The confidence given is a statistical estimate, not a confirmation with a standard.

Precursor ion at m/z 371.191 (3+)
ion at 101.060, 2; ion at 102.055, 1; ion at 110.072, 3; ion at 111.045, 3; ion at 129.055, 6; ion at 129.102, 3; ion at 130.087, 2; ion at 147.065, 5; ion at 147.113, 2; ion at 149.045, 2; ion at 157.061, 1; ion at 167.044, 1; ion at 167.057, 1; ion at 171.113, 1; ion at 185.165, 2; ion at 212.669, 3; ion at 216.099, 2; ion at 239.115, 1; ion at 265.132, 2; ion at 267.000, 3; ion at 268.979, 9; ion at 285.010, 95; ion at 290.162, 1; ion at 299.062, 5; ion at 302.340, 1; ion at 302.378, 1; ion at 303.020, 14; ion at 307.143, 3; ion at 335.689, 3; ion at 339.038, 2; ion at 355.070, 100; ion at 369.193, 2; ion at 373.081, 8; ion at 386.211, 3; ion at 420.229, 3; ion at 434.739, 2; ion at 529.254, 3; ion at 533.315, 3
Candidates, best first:
1. NEPTHIIC[+57.0215]K	0.90
PTMs: carbamidomethylation on C8 | Molecular formula: C47H78N14O15S | Matched intensity: 10% | Backbone bonds with an ion: 7 of 8 | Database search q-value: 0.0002 | Source protein: Sec sixty-one protein homolog (SSH1, P38353) | Species: Saccharomyces cerevisiae | Measured neutral mass: 1110.551 Da | Residues whose order the peaks leave open: N1-E2
Interpreted peaks:
ion	m/z
y1	147.113
y2	307.143
y3	420.229
y4	533.315
y5++	335.689
y6++	386.211
y7++	434.739
y7+++	290.162
y1-H2O	129.102
y1-NH3	130.087
a2	216.099
imm E	102.055
imm H	110.072

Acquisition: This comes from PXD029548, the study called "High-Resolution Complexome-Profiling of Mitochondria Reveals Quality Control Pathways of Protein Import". Sample origin: Saccharomyces cerevisiae. Recorded for this sample: material: isolated mitochondria; extract: digitonin-solubilised protein complexes, blue native gel slice; fraction: gel slice 113. Digestion enzyme: trypsin. Measurements were performed with Orbitrap Exploris 480 as the instrument.